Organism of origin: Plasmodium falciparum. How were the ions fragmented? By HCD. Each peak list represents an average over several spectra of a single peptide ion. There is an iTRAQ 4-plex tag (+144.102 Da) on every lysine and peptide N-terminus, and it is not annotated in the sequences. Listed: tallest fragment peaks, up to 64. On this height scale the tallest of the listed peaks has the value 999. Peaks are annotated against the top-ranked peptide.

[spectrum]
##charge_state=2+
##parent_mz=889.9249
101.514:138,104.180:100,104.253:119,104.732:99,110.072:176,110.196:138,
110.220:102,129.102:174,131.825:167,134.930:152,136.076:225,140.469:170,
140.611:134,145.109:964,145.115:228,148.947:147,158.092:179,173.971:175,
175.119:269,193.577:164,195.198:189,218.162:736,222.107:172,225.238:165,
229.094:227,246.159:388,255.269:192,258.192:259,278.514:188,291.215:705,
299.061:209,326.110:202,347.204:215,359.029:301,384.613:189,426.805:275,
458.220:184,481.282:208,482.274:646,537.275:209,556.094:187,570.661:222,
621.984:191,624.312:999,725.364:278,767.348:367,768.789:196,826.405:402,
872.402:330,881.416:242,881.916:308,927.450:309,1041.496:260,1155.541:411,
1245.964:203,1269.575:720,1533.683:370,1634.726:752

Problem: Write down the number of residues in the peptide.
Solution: A total of 14 residues.

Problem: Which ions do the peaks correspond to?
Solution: 175.12 y1 +R; 537.28 y4 +TFN; 725.36 y6 +TS; 826.41 y7 +T; 927.45 y8 +T; 1041.50 y9 +N; 1269.58 y11 +NN; 1533.68 y13 +TY; 767.35 y13++; 246.16 b1 +T; 347.20 b2 +T; 624.31 b4 +YN; 1155.54 b9; 158.09 y1-NH3; 218.16 a1; 482.27 a3; 881.42 prec-NH3++; 229.09 internal-NN; 136.08 immonium Y; 145.11 whole tag; 881.92 prec-NH3++ iso1

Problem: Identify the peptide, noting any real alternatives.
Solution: TTYNNNTTTSTFNR, 99%

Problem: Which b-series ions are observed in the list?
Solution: b1, b2, b4 and b9.